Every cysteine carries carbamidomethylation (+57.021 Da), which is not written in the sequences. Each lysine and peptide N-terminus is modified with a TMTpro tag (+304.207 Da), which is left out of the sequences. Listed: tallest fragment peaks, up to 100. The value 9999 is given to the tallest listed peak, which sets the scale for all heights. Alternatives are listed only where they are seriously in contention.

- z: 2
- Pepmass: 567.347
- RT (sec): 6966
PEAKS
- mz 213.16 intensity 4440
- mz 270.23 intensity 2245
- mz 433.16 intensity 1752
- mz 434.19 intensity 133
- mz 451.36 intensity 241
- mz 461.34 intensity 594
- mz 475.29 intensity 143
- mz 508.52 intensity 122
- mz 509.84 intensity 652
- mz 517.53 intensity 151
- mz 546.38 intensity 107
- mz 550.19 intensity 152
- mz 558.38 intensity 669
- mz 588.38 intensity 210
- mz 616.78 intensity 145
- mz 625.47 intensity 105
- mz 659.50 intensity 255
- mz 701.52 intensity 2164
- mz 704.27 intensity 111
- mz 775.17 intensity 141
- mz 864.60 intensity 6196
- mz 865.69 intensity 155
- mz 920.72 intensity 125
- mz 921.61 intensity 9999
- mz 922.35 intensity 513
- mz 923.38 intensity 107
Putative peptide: GILLYGPP
Conf.: high, 98%
Mods: only the fixed ones
Elemental formula: C49[13C]7H89N9[15N]2O13
Monoisotopic mass: 1132.6817 Da
Matched intensity: 89%
Neutral mass: 1132.679 Da
Fragment ions: 213.16 y(2); 270.23 y(3); 433.16 y(4); 659.50 y(6); 588.38 b(3); 701.52 b(4); 864.60 b(5); 921.61 b(6); 558.38 p-H2O++; 434.19 y(4) iso1; 865.69 b(5) iso1

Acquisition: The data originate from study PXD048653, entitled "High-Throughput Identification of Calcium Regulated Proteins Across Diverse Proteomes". The sample was prepared from Homo sapiens. Recorded for this sample: strain: HEK293T; material: cell lysate, soluble fraction after heating; treatment: thermal gradient 42-62 °C (PISA); fraction: 2. Protein digestion was performed with trypsin. Instrument = Orbitrap Eclipse; fragmentation = CID. Low-resolution MS/MS; allow 0.5 m/z on fragment masses.